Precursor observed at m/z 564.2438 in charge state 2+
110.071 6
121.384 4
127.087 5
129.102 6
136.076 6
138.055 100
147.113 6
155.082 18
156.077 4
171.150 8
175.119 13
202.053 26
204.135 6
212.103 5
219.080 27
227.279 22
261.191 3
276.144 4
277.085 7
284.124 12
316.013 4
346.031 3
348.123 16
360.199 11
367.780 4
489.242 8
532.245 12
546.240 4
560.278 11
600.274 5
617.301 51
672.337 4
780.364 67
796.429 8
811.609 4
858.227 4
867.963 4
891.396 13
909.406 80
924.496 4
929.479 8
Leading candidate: AM(ox)EYGAENAR (0.99)
Elemental formula: C45H70N14O18S
Monoisotopic mass: 1126.4713 Da
Precursor mass error: +1.5 ppm
Share of listed intensity explained: 58%
Backbone bonds with an ion: 7 of 9
Stretches of unproven order: A1-M2, N8-A9
Annotation: 136.076: Imm-Y; 155.082: b2-CH4SO; 175.119: y1; 219.080: b2; 277.085: int. M(ox)E; 284.124: b3-CH4SO; 348.123: b3; 360.199: y3; 489.242: y4; 532.245: precursor-CH4SO++; 560.278: y5; 600.274: y6-NH3; 617.301: y6; 780.364: y7; 891.396: y8-H2O; 909.406: y8

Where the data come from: Enzyme: trypsin. Fragmentation by HCD.